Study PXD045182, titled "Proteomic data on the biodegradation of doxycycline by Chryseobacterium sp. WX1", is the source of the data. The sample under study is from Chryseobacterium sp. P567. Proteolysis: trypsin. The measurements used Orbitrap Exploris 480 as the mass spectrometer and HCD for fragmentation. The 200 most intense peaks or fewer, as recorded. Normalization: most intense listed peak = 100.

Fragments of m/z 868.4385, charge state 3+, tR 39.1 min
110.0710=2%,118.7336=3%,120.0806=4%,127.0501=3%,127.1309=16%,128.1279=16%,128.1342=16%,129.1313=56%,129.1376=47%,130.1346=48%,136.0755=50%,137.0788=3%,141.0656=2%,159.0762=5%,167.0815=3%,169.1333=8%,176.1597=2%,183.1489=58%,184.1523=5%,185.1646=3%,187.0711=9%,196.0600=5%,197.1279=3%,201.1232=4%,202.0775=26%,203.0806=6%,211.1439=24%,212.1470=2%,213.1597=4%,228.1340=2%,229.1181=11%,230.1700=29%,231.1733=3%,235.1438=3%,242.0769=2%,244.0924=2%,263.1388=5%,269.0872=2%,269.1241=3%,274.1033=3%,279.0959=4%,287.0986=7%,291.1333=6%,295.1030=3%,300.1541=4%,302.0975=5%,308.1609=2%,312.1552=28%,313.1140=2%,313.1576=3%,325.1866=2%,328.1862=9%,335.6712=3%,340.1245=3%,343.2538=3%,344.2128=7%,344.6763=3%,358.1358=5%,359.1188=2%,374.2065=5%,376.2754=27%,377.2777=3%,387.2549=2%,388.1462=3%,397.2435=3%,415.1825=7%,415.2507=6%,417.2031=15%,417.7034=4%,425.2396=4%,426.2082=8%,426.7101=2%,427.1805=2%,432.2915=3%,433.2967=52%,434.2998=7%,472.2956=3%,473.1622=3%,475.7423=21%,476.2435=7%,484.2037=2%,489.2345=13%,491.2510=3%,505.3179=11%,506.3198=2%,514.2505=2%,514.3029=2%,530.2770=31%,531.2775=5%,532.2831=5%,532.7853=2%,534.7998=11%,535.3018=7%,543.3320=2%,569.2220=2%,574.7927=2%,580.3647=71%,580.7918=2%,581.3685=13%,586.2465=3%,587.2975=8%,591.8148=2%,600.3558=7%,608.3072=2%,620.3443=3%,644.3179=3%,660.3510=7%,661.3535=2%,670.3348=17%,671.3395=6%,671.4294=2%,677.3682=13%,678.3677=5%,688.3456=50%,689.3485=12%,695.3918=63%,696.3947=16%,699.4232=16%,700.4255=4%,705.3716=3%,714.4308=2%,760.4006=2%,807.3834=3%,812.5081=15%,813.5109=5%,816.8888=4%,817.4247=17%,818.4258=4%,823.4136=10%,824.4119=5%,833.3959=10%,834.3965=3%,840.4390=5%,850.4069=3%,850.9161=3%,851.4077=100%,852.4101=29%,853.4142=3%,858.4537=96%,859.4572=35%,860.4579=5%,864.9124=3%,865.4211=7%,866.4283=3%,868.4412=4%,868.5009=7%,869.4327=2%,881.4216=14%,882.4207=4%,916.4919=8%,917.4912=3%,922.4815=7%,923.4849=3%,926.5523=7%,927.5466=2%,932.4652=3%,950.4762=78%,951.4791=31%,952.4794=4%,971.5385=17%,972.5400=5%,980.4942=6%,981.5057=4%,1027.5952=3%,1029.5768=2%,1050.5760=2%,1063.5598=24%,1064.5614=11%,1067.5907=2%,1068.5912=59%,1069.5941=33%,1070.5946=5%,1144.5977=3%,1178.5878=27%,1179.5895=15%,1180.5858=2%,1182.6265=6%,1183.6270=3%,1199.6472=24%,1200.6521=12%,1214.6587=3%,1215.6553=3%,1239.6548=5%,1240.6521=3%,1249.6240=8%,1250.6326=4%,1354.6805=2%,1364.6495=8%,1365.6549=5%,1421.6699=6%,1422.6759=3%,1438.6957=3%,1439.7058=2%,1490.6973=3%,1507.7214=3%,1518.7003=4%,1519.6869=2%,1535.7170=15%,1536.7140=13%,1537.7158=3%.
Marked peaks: 851.41 b6, 858.45 y5, 950.48 b7, 580.36 y3, 695.39 y4, 1068.59 y7, 183.15 internal PI-CO, 129.13 reporter ion, 433.30 y2, 688.35 b5, 136.08 Y immonium, 130.13 reporter ion, 129.14 reporter ion, 859.46 y5 M+1, 1069.59 y7 M+1, 530.28 b3, 951.48 b7 M+1, 230.17 intact tag, 852.41 b6 M+1, 1178.59 b9, 376.28 y1, 1063.56 b8, 211.14 internal PI, 971.54 y6, 670.33 b5-H2O, 696.39 y4 M+1, 128.13 reporter ion, 127.13 reporter ion, 128.13 reporter ion, 1535.72 b13, 1179.59 b9 M+1, 581.37 y3 M+1, 1536.71 b13 M+1, 489.23 internal PIYD, 689.35 b5 M+1, 534.80 y7^2, 229.12 internal LD, 1064.56 b8 M+1, 833.40 b6-H2O, 823.41 a6, 187.07 internal AD, 328.19 internal VLD, 1364.65 b11, 587.30 b4, 1249.62 b10, 660.35 a5, 922.48 a7, 535.30 y7^2 M+1, 344.21 b1, 415.18 internal LDAD, 434.30 y2 M+1, 287.10 internal DGN, 1421.67 b12, 1182.63 y8, 415.25 b2, 671.34 b5-H2O M+1, 302.10 internal DAD, 824.41 a6 M+1, 159.08 internal GT, 860.46 y5 M+2, 263.14 internal YV, 1365.65 b11 M+1, 374.21 internal PIY, 840.44 y5-H2O, 1070.59 y7 M+2, 358.14 internal ADGN, 1239.65 y9, 972.54 y6 M+1, 184.15 internal PI-CO M+1, 531.28 b3 M+1, 1518.70 b13-NH3, 201.12 internal LD-CO, 300.15 internal LDA, 952.48 b7 M+2, 868.44 precursor^3, 120.08 F immonium, 1250.63 b10 M+1, 213.16 internal VL, 279.10 internal YD, 491.25 internal YVLD, 1422.68 b12 M+1, 377.28 y1 M+1, 185.16 internal VL-CO, 397.24 b2-H2O, 853.41 b6 M+2, 834.40 b6-H2O M+1, 1507.72 a13, 137.08 Y immonium M+1, 1537.72 b13 M+2, 932.47 b7-H2O, 235.14 internal YV-CO, 231.17 intact tag M+1, 269.12 internal GNP, 274.10 internal DGT, 1240.65 y9 M+1, 1183.63 y8 M+1, 923.48 a7 M+1, 591.81 y8^2, 212.15 internal PI M+1, 325.19 internal NPI, 141.07 internal GT-H2O, 244.09 internal ADG, 1050.58 y7-H2O, 359.12 internal DADG, 661.35 a5 M+1, 1180.59 b9 M+2, 387.25 a2, 1354.68 y10
Putative peptide: (tmt)-NADGTYVLDADGNPIYDFGK(tmt)
How sure: near certain, 99%
Chemical formula: C111[13C]8H177N25[15N]2O38
Theoretical neutral mass: 2602.2957 Da
Mass error: -0.8 ppm
Backbone bonds with an ion: 19 of 19
Order not shown by the fragments: none